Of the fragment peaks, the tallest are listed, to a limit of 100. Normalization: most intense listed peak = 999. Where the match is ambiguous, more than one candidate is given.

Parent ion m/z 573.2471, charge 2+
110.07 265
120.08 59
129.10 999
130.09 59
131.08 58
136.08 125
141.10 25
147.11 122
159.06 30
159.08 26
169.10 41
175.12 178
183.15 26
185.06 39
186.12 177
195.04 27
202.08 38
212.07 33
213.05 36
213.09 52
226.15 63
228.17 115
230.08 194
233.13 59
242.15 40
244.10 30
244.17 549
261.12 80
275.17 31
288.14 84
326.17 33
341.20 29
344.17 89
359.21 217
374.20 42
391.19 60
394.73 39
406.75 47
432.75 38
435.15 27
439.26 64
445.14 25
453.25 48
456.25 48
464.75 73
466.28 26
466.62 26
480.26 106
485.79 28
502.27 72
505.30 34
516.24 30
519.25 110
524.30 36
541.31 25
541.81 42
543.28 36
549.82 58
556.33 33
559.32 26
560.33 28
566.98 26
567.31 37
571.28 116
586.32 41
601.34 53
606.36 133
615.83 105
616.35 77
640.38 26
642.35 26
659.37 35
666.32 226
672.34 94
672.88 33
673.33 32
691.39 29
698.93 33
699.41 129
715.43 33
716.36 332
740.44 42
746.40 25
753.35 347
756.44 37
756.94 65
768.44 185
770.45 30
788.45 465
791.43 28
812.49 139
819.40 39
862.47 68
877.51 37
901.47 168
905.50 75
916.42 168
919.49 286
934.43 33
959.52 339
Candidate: DNYSFQTDR
Confidence: very strong, 99%
Modified residues: none | Molecular formula: C48H68N14O19 | Calculated monoisotopic mass: 1144.4785 Da | Intensity explained: 17% | Cleavages seen: 6 of 8 | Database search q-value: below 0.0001 | Protein match: Peptidase M16 domain protein (Amuc_0576, B2UPD6) | Protein positions: 231-239 | Protein's organism: Akkermansia muciniphila | Neutral mass: 1144.480 Da | Stretches of unproven order: D1-N2, T7-D8
Peaks accounted for:
- Imm-F, 120.08
- Imm-Y, 136.08
- y1, 175.12
- a2, 202.08
- b2-H2O, 212.07
- b2-NH3, 213.05
- b2, 230.08
- y3, 391.19
- y4, 519.25
- y5, 666.32
- y6, 753.35
- y7, 916.42
Another precursor seems to contribute: VKMPSVTSAVK (2+), giving y1 147.11, b2 228.17, y5 505.30, y7 691.39, y8 788.45, b9 901.47, y9 919.49

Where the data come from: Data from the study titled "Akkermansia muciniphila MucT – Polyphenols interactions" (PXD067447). The biological source of the sample is Akkermansia muciniphila ATCC BAA-835. Cleavage enzyme: trypsin. MS instrument: Orbitrap Exploris 480 | fragmentation: HCD.